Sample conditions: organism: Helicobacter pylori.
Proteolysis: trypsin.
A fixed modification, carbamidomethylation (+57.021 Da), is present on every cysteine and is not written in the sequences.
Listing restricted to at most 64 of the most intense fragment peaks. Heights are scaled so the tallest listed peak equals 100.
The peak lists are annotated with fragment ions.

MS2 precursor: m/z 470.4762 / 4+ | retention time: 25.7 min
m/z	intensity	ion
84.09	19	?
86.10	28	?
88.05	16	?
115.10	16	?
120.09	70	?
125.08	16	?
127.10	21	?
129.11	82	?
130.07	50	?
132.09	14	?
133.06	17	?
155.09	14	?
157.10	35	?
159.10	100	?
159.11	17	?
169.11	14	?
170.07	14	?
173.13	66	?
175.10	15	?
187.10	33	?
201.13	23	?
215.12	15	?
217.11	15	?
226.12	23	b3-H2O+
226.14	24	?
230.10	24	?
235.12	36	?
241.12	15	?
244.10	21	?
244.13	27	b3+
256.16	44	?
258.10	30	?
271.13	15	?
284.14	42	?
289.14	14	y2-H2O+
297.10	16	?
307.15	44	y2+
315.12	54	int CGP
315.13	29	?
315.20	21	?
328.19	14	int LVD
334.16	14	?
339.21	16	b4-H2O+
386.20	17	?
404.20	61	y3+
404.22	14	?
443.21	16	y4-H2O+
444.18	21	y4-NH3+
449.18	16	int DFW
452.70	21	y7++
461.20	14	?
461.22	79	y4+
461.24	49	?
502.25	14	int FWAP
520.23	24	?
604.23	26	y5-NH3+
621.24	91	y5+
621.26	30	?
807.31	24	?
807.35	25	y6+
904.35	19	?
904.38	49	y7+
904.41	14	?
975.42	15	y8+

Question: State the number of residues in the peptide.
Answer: It has 16 residues.

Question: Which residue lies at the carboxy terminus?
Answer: It is lysine (K).

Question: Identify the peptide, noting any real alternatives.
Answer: GVSLVDFWAPWCGPCK
Confidence: near certain